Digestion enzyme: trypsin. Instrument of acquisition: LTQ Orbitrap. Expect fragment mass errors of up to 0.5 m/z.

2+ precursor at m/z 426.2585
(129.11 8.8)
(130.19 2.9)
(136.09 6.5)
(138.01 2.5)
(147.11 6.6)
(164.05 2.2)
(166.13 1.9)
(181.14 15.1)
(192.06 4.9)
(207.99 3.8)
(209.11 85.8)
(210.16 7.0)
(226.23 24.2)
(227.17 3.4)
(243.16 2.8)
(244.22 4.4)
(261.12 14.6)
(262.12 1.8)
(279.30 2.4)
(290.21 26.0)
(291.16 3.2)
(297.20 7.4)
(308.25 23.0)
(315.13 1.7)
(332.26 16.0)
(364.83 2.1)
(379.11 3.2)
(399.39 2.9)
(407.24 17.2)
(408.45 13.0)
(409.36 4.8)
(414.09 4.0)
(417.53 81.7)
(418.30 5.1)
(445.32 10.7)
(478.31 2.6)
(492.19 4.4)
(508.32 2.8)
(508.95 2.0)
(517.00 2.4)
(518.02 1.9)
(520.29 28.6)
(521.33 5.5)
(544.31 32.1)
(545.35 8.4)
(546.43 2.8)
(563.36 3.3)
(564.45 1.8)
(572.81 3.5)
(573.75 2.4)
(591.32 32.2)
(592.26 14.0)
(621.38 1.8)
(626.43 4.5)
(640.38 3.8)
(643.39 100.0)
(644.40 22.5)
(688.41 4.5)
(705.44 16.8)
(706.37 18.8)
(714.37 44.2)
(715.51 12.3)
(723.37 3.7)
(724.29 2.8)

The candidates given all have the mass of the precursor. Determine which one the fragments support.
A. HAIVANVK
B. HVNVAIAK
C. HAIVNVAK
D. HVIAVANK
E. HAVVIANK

E fits best. b and y ions that find a matching peak: 6 for A, 6 for B, 5 for C, 8 for D and 13 for E.

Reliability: high
Peak labels: 147.11 -> y_1 +K; 261.12 -> y_2 +N; 332.26 -> y_3 +A; 445.32 -> y_4 +I; 544.31 -> y_5 +V; 643.39 -> y_6 +V; 714.37 -> y_7 +A; 209.11 -> b_2 +HA; 308.25 -> b_3 +V; 407.24 -> b_4 +V; 520.29 -> b_5 +I; 591.32 -> b_6 +A; 705.44 -> b_7 +N; 129.11 -> y_1-H2O; 243.16 -> y_2-H2O; 315.13 -> y_3-NH3; 626.43 -> y_6-NH3; 290.21 -> b_3-H2O; 688.41 -> b_7-NH3; 181.14 -> a_2; 563.36 -> a_6; 417.53 -> precursor-H2O^2+; 521.33 -> b_5 M+1; 545.35 -> y_5 M+1; 592.26 -> b_6 M+1; 644.40 -> y_6 M+1; 715.51 -> y_7 M+1